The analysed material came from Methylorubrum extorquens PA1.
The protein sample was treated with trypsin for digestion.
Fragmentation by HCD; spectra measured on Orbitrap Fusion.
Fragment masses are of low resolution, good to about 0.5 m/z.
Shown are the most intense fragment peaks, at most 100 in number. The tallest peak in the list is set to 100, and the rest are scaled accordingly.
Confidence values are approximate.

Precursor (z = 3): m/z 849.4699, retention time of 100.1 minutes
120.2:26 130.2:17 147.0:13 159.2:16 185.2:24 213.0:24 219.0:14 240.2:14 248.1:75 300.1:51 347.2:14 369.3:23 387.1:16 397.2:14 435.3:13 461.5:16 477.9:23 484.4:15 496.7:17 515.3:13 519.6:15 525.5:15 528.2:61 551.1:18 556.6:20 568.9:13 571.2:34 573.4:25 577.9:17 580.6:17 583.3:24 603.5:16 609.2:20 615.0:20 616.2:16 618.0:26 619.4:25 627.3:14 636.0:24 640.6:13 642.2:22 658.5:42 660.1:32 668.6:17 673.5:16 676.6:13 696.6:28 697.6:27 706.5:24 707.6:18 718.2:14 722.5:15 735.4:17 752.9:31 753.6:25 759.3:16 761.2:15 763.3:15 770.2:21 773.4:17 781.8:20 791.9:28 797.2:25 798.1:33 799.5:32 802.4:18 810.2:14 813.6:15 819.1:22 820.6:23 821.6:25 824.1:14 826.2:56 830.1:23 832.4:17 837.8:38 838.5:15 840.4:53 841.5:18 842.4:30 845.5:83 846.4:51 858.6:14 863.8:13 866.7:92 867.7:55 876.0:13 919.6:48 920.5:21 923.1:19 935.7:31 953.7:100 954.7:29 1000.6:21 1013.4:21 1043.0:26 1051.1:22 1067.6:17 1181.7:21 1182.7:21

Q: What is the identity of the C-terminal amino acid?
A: K, lysine.

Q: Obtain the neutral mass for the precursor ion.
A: The value is 2545.388 Da, the product of (m/z − 1.00728) and 3.

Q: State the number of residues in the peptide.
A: The peptide is 24 residues long.

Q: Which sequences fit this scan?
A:
- VIRDVIGLSPDSIDFAGMSLIVTK (99%)

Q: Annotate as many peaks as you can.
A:
* 953.7 = b9
* 866.7 = b8
* 248.1 = y2
* 867.7 = b8 13C
* 919.6 = y9
* 954.7 = b9 13C
* 696.6 = b6
* 120.2 = immonium F
* 573.4 = y5
* 753.6 = b7
* 185.2 = a2 or b3++
* 583.3 = b5
* 369.3 = b3
* 920.5 = y9 13C
* 1181.7 = y11
* 130.2 = y1-NH3
* 484.4 = b4
* 627.3 = b12++
* 347.2 = y3
* 147.0 = y1

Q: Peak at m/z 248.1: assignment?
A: Ion: y2. m/z: 248.1. Corresponds to the last 2 residues (TK), charge 1+.

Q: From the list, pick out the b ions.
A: b3, b4, b5, b6, b7, b8, b9 and b12.